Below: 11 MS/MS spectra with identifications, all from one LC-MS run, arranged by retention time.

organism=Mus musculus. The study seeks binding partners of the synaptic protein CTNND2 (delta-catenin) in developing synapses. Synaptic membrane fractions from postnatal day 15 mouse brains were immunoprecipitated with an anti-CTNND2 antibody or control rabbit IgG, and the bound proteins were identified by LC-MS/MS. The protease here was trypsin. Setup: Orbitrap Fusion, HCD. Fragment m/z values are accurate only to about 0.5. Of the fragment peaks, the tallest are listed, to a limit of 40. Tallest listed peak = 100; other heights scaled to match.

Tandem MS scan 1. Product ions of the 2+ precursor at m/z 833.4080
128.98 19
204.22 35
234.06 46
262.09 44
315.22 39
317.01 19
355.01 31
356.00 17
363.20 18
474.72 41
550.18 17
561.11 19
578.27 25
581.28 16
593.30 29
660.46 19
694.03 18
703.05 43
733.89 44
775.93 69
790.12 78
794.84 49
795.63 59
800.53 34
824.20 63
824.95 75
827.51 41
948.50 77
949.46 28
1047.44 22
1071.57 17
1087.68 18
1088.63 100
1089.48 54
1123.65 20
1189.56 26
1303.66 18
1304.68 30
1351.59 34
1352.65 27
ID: NFTNTPDESTKNLGK
Match probability: 99%
Alternative assignments: none found
Peak labels: 128.98 = y1-H2O | 204.22 = y2 | 234.06 = a2 | 262.09 = b2 | 317.01 = y3 | 363.20 = b3 | 550.18 = a5 | 561.11 = b5-NH3 | 578.27 = b5 | 660.46 = y6 | 694.03 = y13-H2O^2 | 703.05 = y13^2 | 790.12 = b7 | 824.20 = precursor-H2O^2 | 1071.57 = y10-NH3 | 1088.63 = y10 | 1089.48 = y10 M+1 | 1189.56 = y11 | 1303.66 = y12

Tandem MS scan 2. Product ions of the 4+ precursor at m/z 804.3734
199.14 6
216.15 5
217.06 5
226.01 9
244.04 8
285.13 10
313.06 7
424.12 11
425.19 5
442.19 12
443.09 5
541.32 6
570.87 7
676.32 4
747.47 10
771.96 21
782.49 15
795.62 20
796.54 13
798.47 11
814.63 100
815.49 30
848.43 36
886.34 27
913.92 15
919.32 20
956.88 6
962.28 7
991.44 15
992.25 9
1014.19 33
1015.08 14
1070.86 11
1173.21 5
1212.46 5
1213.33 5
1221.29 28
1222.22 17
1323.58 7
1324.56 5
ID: ENSEVNTPGFLPNHDHSEQYEHNRVHK
Match probability: 90%
Alternative assignments: none found
Peak labels: 216.15 = a2 | 226.01 = b2-H2O | 244.04 = b2 | 313.06 = b3-H2O | 442.19 = b4-H2O | 541.32 = b5-H2O | 676.32 = y16^3 | 782.49 = y12^2 or y19^3 | 814.63 = y20^3 | 848.43 = y21^3 | 919.32 = y7 or y23^3 | 962.28 = y24^3 | 991.44 = y25^3 | 1014.19 = y16^2 | 1070.86 = y17^2 | 1221.29 = y20^2

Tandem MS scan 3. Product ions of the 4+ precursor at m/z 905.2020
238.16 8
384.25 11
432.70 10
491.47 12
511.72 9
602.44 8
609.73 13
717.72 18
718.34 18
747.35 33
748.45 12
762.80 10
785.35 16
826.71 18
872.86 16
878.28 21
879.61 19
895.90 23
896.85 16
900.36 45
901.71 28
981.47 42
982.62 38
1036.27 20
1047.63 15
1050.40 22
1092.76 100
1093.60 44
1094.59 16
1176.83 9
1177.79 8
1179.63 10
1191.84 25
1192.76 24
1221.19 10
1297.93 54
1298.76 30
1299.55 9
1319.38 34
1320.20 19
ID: RASAGPSASPVPSAPSSPRPAAALPASESTDPASGSSNK
Match probability: 90%
Alternative assignments: none found
Peak labels: 491.47 = b11^2 | 717.72 = y15^2 | 747.35 = y8 | 748.45 = y8 M+1 | 785.35 = b9 | 981.47 = b11 | 1036.27 = b23^2 | 1050.40 = y11 | 1092.76 = b24^2 | 1176.83 = b26^2 | 1179.63 = y12 | 1191.84 = y25^2 | 1319.38 = y28^2

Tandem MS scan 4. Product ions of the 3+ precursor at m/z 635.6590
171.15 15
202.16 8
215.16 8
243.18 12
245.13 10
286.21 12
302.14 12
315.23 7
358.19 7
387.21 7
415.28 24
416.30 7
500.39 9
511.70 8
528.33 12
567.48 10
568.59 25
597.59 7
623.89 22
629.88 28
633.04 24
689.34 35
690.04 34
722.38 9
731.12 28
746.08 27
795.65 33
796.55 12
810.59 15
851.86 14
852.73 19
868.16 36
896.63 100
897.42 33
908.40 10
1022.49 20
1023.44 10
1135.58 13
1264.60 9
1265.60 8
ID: IGDEILEINGETTKNMK
Match probability: 99%
Alternative assignments: none found
Peak labels: 171.15 = b2 | 286.21 = b3 | 387.21 = a4 | 415.28 = b4 | 416.30 = b4 M+1 | 500.39 = a5 | 511.70 = y9^2 | 528.33 = b5 | 568.59 = y10^2 | 623.89 = y11-H2O^2 | 629.88 = precursor-H2O^3 | 633.04 = y11^2 | 689.34 = y12^2 | 722.38 = y6 | 746.08 = y13^2 | 810.59 = y14^2 | 868.16 = y15^2 | 896.63 = y16^2 | 908.40 = y8 | 1022.49 = y9 | 1023.44 = y9 M+1 | 1135.58 = y10 | 1264.60 = y11 | 1265.60 = y11 M+1

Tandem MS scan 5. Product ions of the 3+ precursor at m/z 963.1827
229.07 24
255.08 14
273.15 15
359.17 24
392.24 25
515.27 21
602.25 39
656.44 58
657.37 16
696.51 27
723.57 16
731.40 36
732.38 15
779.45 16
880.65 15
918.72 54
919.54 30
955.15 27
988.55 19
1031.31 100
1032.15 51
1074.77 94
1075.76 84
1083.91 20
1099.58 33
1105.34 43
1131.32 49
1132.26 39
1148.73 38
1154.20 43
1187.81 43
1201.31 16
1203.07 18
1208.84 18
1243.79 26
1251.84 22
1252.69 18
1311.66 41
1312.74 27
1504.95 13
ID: ANSLQLLSPQPGEQLPPEMTVARPSVK
Match probability: 90%
Alternative assignments: none found
Peak labels: 229.07 = y2-NH3 | 255.08 = b3-H2O | 273.15 = b3 | 656.44 = y12^2 | 723.57 = b14-H2O^2 or b7-NH3 | 918.72 = y17^2 | 988.55 = y9 | 1031.31 = y19^2 | 1074.77 = y20^2 | 1131.32 = y21^2 | 1187.81 = y22^2 | 1251.84 = y23^2 | 1311.66 = y12 | 1312.74 = y12 M+1

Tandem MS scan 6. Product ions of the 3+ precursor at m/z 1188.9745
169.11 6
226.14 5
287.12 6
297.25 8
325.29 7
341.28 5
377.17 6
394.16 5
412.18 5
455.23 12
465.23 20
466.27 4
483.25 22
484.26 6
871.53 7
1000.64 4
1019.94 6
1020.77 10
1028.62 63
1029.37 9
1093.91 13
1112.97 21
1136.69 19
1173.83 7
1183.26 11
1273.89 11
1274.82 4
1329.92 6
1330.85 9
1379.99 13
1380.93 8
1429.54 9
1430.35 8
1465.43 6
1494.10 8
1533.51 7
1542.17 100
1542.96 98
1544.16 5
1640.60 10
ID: ASAGPVPGAVVIAEGLHPSLPSPTGNSTPLGTSKEIR
Match probability: 90%
Alternative assignments: none found
Peak labels: 287.12 = b4 | 455.23 = a6 | 465.23 = b6-H2O | 466.27 = b6-H2O M+1 | 483.25 = b6 | 484.26 = b6 M+1 | 871.53 = y17^2 | 1000.64 = y9 | 1019.94 = y20^2 | 1028.62 = y31^3 | 1093.91 = y33^3 | 1112.97 = y34^3 | 1173.83 = y23^2 | 1183.26 = precursor-H2O^3 | 1273.89 = y25^2 | 1379.99 = y27^2 | 1429.54 = y28^2 | 1542.17 = y31^2

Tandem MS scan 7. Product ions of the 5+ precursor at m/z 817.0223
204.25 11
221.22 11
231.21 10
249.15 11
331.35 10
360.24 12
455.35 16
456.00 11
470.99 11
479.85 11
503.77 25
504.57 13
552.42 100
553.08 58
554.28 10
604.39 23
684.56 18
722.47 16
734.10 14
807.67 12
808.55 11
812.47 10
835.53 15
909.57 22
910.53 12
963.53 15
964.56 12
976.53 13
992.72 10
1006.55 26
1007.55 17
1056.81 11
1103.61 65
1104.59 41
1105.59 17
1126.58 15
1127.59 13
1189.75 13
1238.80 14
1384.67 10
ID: RQAFTPSSTMMEVFLQEKPPAVATSTAAPPPPSSPLPSK
Match probability: 90%
Alternative assignments: none found
Peak labels: 331.35 = y3 | 455.35 = y9^2 | 552.42 = y11^2 | 604.39 = b5 | 684.56 = b12^2 | 734.10 = b13^2 | 807.67 = b14^2 | 812.47 = y8 | 909.57 = y9 | 910.53 = y9 M+1 | 976.53 = b9 | 992.72 = b17^2 | 1006.55 = y10 | 1007.55 = y10 M+1 | 1056.81 = b18^2 | 1103.61 = y11 | 1104.59 = y11 M+1 | 1238.80 = b22^2 or b11

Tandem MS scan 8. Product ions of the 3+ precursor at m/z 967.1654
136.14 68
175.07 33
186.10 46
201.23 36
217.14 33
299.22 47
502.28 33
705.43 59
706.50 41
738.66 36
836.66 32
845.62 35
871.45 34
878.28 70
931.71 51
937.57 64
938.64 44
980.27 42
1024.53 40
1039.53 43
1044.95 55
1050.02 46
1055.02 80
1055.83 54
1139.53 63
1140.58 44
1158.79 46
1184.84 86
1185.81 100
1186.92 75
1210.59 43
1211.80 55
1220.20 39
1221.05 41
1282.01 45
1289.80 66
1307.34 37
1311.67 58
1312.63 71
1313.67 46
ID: SPVDLFPKDSIIYLTADSPNVMTTFK
Match probability: 90%
Alternative assignments: none found
Peak labels: 136.14 = imm Y | 738.66 = b13^2 | 845.62 = b15^2 | 937.57 = y8 | 1024.53 = y9 | 1139.53 = y10 | 1140.58 = y10 M+1 | 1210.59 = y11 | 1311.67 = y12 | 1312.63 = b12 | 1313.67 = b12 M+1

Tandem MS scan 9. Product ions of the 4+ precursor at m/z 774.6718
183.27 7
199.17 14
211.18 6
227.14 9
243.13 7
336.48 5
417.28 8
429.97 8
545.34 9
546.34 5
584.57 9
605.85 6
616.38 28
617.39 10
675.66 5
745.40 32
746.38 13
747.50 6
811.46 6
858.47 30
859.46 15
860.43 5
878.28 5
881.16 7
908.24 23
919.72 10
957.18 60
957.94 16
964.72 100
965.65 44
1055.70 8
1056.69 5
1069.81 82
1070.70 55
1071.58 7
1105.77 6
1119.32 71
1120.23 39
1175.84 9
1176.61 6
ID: QPLEREQCLALLALGARLYVGGTEELPR
Match probability: 90%
Alternative assignments: none found
Peak labels: 429.97 = y8^2 | 584.57 = b10^2 | 605.85 = y17^3 | 858.47 = y8 | 859.46 = y8 M+1 | 881.16 = b7 | 908.24 = y17^2 | 919.72 = y25^3 | 957.18 = y9 | 964.72 = y18^2 | 1069.81 = b19^2 | 1119.32 = b20^2

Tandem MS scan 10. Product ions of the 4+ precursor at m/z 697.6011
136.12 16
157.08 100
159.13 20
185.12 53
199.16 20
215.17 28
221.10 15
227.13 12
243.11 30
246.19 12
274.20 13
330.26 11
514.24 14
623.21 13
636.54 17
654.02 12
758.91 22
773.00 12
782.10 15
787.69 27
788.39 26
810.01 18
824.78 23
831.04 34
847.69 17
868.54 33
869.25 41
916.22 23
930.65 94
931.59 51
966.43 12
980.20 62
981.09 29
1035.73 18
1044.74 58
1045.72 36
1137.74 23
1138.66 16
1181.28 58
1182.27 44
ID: ALLESWEVSQDLHHWIDLTFGYK
Match probability: 90%
Alternative assignments: none found
Peak labels: 136.12 = imm Y | 157.08 = a2 | 159.13 = imm W | 185.12 = b2 | 514.24 = y4 or b5 | 654.02 = y16^3 | 758.91 = y18^3 or b19^3 | 831.04 = y20^3 | 868.54 = y21^3 | 930.65 = y15^2 | 980.20 = y16^2 | 1035.73 = y17-H2O^2 | 1044.74 = y17^2 | 1137.74 = y18^2 or b19^2 | 1181.28 = y19^2

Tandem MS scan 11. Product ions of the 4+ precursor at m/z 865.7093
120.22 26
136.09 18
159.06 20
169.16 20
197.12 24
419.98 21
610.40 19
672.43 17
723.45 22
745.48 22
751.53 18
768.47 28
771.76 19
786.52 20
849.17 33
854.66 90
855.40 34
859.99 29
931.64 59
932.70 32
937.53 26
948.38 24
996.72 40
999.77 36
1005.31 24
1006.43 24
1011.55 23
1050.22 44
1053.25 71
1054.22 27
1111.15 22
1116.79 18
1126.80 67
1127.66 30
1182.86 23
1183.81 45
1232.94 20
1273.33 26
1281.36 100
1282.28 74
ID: SAPVSGSVTIPVLFNESTMAQLNGELQALTEKK
Match probability: 90%
Alternative assignments: none found
Peak labels: 120.22 = imm F | 159.06 = b2 | 672.43 = y6-NH3 or y12^2 | 751.53 = y20^3 | 768.47 = b9-H2O | 786.52 = b9 | 854.66 = y23^3 | 931.64 = y17^2 | 1050.22 = b21-H2O^2 | 1053.25 = y19^2 | 1116.79 = y10 | 1126.80 = y20^2 | 1182.86 = y21^2 | 1232.94 = y22^2 | 1281.36 = y23^2